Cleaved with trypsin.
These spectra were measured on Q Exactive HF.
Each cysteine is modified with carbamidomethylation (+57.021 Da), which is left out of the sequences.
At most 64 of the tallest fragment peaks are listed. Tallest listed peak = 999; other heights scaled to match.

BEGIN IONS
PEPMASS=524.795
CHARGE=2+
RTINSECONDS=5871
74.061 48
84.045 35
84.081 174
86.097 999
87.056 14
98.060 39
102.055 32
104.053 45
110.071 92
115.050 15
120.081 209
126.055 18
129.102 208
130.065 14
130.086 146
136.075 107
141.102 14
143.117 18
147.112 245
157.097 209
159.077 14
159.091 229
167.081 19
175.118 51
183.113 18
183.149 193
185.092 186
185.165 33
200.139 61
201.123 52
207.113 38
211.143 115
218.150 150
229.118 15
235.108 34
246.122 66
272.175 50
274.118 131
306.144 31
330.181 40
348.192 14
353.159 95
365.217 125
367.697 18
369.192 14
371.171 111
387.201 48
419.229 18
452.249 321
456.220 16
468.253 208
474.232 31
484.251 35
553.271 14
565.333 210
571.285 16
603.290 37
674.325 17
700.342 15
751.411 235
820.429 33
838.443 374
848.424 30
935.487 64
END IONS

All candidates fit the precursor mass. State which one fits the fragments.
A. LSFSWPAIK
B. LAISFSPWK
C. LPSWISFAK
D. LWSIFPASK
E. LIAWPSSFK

Candidate C.

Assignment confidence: high, 99%
Peak identities:
84.081 → immonium K-NH3
86.097 → immonium L/I
120.081 → immonium F
129.102 → y1-H2O
130.086 → y1-NH3
147.112 → y1
157.097 → internal PS-CO
159.091 → immonium W
167.081 → internal PS-H2O
183.149 → a2
185.092 → internal PS
200.139 → y2-H2O
201.123 → y2-NH3
207.113 → internal SF-CO
211.143 → b2
218.150 → y2
235.108 → internal SF
246.122 → internal SW-CO
274.118 → internal SW
306.144 → internal SFA
348.192 → y3-NH3
353.159 → internal PSW-H2O
365.217 → y3
367.697 → y6-NH3++
369.192 → internal SWI-H2O
371.171 → internal PSW
387.201 → internal SWI
419.229 → internal ISFA
452.249 → y4
468.253 → y8++
474.232 → internal SWIS
484.251 → b4
565.333 → y5
571.285 → internal PSWIS
751.411 → y6
820.429 → y7-H2O
838.443 → y7